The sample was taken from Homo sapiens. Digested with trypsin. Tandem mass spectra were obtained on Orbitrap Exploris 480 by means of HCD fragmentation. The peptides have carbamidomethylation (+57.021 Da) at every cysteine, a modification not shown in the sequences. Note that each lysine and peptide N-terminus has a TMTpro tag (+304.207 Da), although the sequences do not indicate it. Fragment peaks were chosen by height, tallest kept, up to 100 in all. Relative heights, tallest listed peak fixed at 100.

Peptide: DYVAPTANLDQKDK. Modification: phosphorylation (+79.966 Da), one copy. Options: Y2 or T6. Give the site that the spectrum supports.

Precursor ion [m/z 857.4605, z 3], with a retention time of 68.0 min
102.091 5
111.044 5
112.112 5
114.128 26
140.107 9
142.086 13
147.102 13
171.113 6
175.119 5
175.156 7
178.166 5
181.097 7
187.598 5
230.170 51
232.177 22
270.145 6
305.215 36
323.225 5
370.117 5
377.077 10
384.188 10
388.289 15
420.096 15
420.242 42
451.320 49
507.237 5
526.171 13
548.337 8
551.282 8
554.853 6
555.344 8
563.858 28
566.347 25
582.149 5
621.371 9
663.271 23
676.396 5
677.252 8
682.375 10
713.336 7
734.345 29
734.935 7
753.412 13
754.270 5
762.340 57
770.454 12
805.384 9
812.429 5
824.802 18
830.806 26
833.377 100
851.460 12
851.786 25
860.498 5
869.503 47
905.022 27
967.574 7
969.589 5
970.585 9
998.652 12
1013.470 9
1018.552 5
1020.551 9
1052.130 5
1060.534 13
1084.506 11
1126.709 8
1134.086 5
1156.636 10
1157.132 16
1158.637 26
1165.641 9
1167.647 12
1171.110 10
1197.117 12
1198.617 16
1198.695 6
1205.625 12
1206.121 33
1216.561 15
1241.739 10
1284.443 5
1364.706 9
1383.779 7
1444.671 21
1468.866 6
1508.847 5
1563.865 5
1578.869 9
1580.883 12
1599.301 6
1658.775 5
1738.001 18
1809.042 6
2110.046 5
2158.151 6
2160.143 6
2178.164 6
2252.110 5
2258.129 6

b3 at 762.340, b4 at 833.377 and y10 2+ at 869.503: consistent with Y2, not with T6. Modification site Y2, peptide DY(+79.97)VAPTANLDQKDK.

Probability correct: 99%
Fragment annotation:
b4 833.377
b3 762.340
y1 451.320
y10 2+ 869.503
b1 420.242
whole tag 305.215
a3 734.345
y4 2+ 563.858
y11 2+ 905.022
precursor-NH3 3+ 851.786
y2 566.347
b2 663.271
b10 1444.671
y10 1738.001
precursor-H3PO4 3+ 824.802
b8 1216.561
b13 2+ 1060.534
y3 998.652
y8 2+ 770.454
precursor-H2O 3+ 851.460
b7-H2O 1084.506
y5 1241.739
int PTAN 384.188
b6-H2O 1013.470
a4 805.384
y5 2+ 621.371
y4-NH3 2+ 555.344
y4 1126.709
y2-H2O 548.337
y7 2+ 734.935
y4-H2O 2+ 554.853
int VA 171.113
y7 1468.866
int APT 270.145
y11 1809.042
y10-H2O 2+ 860.498
int DQK 676.396